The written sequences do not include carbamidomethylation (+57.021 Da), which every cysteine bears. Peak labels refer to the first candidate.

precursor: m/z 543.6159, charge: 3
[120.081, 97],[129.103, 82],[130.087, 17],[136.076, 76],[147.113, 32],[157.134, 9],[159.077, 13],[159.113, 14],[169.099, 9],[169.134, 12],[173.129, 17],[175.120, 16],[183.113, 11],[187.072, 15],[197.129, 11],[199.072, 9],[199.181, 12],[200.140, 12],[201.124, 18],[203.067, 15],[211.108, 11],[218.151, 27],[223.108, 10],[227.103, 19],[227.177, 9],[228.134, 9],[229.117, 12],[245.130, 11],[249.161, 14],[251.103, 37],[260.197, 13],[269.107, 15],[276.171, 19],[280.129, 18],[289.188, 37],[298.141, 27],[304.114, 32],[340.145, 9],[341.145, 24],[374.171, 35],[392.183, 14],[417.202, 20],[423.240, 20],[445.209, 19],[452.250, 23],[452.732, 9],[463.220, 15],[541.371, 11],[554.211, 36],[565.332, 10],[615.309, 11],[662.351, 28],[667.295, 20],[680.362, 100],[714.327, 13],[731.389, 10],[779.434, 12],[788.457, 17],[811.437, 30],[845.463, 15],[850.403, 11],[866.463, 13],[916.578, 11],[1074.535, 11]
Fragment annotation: 147.113 [y1 +K], 218.151 [y2 +A], 289.188 [y3 +A], 452.250 [y4 +Y], 565.332 [y5 +L], 680.362 [y6 +S[Formyl]], 779.434 [y7 +V], 866.463 [y8 +S], 276.171 [b2 +FK], 423.240 [b3 +F], 129.103 [y1-H2O], 130.087 [y1-NH3], 200.140 [y2-H2O], 201.124 [y2-NH3], 662.351 [y6-H2O], 211.108 [S[Formyl]L-H2O internal], 227.103 [PE internal], 229.117 [S[Formyl]L internal], 245.130 [FP internal], 341.145 [PEN internal], 374.171 [FPE internal], 392.183 [S[Formyl]LY internal], 463.220 [S[Formyl]LYA internal], 120.081 [imm. F], 136.076 [imm. Y]
Proposed sequence: FKFPENSVS[Formyl]LYAAK 0.90
Modified residues: formylation on S9; Calculated mass: 1627.8246 Da; Precursor mass error: +0.8 ppm; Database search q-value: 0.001; Residues the ladder does not order: F1-K2, P4-N6

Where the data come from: Sample source (organism): Sordaria macrospora. Sample details: material: mycelium; medium: Sordaria Westergaard's medium with 50 nM biotin and 40 mg/L arginine; time: 4 days growth; treatment: biotin boost 10 µM, 30 min; extract: biotin affinity purification (Strep-Tactin). The sample was digested using trypsin. Acquired on Q Exactive HF. Peaks come from MaxQuant's processed lists, in which most multiply charged fragments are given as 1+.